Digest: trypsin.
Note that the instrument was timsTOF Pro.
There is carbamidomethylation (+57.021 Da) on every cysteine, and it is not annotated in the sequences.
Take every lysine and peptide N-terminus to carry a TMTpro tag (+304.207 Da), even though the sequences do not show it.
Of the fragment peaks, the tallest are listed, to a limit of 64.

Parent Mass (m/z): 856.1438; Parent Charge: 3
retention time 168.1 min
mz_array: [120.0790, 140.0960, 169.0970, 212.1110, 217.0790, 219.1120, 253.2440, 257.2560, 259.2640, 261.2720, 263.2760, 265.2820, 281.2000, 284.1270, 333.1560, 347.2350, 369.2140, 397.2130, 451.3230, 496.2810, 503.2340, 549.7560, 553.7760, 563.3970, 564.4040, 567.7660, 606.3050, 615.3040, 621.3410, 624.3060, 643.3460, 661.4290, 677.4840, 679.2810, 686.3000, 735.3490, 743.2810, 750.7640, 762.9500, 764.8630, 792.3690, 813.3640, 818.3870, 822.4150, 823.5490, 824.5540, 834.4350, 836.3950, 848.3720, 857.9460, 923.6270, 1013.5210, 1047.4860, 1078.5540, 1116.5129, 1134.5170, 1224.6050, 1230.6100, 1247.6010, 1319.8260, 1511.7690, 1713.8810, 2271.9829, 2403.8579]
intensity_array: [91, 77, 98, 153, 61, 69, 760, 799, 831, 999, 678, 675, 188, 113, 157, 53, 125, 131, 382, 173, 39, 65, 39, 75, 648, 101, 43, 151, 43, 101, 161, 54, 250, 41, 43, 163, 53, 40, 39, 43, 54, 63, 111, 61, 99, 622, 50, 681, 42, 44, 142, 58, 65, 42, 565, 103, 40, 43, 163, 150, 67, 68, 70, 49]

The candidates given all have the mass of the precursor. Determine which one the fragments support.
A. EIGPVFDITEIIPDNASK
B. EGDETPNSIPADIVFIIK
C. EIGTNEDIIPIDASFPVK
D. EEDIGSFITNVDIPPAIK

Candidate B: EGDETPNSIPADIVFIIK. How many b and y ions match? 1 for A, 12 for B, 1 for C and 2 for D.

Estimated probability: 99%
Fragment annotation: F immonium = 120.0790, int. SIPA = 369.2140, y1+ = 451.3230, y2+ = 564.4040, b3+ = 606.3050, int. PADIVF = 643.3460, y3+ = 677.4840, b4+ = 735.3490, b5-H2O+ = 818.3870, y4+ = 824.5540, b5+ = 836.3950, y5+ = 923.6270, b7+ = 1047.4860, b8-H2O+ = 1116.5129, b8+ = 1134.5170, b9+ = 1247.6010, y9+ = 1319.8260